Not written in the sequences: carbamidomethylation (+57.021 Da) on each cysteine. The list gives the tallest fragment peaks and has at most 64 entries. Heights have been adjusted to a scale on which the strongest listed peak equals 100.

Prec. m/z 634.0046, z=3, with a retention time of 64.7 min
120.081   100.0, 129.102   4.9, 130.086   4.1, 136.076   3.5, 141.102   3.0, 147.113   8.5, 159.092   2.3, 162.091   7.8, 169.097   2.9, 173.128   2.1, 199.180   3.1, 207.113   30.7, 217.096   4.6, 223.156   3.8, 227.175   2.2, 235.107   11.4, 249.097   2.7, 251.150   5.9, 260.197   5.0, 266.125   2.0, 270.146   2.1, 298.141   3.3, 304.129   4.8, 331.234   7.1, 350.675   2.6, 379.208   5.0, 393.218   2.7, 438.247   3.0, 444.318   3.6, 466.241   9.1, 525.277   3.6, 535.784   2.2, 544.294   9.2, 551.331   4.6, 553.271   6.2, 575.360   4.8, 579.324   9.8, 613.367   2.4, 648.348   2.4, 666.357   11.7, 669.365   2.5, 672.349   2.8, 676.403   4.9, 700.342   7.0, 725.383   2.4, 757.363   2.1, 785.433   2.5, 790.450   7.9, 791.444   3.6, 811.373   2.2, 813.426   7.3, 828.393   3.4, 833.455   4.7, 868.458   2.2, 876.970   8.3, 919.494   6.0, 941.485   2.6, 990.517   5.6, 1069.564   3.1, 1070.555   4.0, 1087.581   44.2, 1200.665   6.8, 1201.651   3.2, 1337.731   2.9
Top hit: FSSLQHLPAENTMLALK (almost certain, 99%)
Mass error: -0.2 ppm | Backbone bonds with an ion: 13 of 16 | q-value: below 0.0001 | Protein: Alpha-2-macroglobulin (LOC127362918, A0A8P4G962) | Neutral mass: 1898.992 Da
What each peak is:
120.081: imm F
129.102: y1-H2O
130.086: y1-NH3
141.102: int(PA-CO)
147.113: y1
169.097: int(PA)
207.113: a2
217.096: b2-H2O
223.156: int(HL-CO)
235.107: b2
251.150: int(HL)
260.197: y2
266.125: int(QH)
298.141: int(PAE)
304.129: b3-H2O
331.234: y3
350.675: b6 2+
379.208: int(LQH)
444.318: y4
466.241: int(SLQH)
535.784: y10-NH3 2+
544.294: y10 2+
575.360: y5
669.365: y12 2+
672.349: a6
676.403: y6
700.342: b6
785.433: a7
790.450: y7
813.426: b7
833.455: y15 2+
876.970: y16 2+
919.494: y8
1069.564: y10-H2O
1070.555: y10-NH3
1087.581: y10
1200.665: y11
1337.731: y12

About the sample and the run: The sample material stems from Dicentrarchus labrax. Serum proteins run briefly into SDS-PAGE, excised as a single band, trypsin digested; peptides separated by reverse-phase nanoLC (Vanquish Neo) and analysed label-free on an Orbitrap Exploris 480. Conditions of this sample: material: blood serum. Protease used: trypsin. Spectra from Orbitrap Exploris 480.